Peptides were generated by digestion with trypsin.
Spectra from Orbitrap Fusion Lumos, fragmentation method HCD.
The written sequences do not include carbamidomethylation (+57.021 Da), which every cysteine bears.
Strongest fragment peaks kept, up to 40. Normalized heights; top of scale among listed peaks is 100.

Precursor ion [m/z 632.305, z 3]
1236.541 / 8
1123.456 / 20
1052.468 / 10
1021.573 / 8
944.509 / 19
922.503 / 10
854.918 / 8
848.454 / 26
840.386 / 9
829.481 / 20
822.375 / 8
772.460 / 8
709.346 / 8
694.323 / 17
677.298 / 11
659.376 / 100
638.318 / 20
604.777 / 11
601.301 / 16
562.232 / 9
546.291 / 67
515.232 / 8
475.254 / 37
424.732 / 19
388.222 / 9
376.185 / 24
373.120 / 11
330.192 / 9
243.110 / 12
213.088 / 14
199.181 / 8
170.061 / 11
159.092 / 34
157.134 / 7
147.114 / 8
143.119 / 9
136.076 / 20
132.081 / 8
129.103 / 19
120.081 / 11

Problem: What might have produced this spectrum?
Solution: WSKEYPCDGIIAVNDK (firm)

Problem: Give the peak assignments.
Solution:
  129.103 y1-H2O
  136.076 immonium Y
  147.114 y1
  159.092 immonium W
  330.192 y6^2+
  373.120 int(PCD)
  376.185 y3
  475.254 y4
  546.291 y5
  562.232 b9^2+
  601.301 y11^2+
  659.376 y6
  677.298 b5-NH3
  694.323 b5
  772.460 y7
  829.481 y8
  854.918 y15^2+
  944.509 y9
  1123.456 b9
  1236.541 b10

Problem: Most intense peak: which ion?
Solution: What appears at m/z 659.376 is y6, namely the last 6 residues (IAVNDK), charge 1+.

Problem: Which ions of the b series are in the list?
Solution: b5, b9 and b10.